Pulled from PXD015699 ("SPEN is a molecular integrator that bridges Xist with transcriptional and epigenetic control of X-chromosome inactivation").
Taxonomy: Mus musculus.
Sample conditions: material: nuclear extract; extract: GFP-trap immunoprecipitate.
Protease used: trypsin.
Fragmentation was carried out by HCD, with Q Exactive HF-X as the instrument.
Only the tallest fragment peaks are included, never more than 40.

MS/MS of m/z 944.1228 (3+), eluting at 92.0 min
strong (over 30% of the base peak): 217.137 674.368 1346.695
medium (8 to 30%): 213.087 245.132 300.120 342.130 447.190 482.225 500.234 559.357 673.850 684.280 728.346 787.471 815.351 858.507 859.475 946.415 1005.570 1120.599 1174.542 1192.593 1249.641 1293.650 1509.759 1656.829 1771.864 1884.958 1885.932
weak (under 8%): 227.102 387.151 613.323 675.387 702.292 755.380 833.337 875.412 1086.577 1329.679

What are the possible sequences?
  LMSDPDSSIIDFYPEDFAIDLNGKK: 0.99

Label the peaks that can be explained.
internal DP 213.087
a2+ 217.137
internal PE 227.102
b2+ 245.132
internal SDP 300.120
internal PED 342.130
internal PDSS 387.151
b4+ 447.190
internal PDSSI 500.234
y5+ 559.357
internal PDSSII 613.323
y12++ 673.850
y13++ 755.380
y7+ 787.471
b8+ 833.337
y8+ 858.507
b9+ 946.415
y9+ 1005.570
y10+ 1120.599
b11+ 1174.542
y21++ 1192.593
y11+ 1249.641
y12-NH3+ 1329.679
y12+ 1346.695
y13+ 1509.759
y14+ 1656.829
y15+ 1771.864
y16+ 1884.958

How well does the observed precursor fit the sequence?
The error is +1.7 ppm relative to the theoretical m/z of 944.1212.

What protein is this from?
5'-3' exoribonuclease 2 (Xrn2, Q9DBR1), residues 617 to 641.

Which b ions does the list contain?
b2, b4, b8, b9 and b11.

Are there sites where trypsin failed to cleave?
1, on the C-terminal side of K24.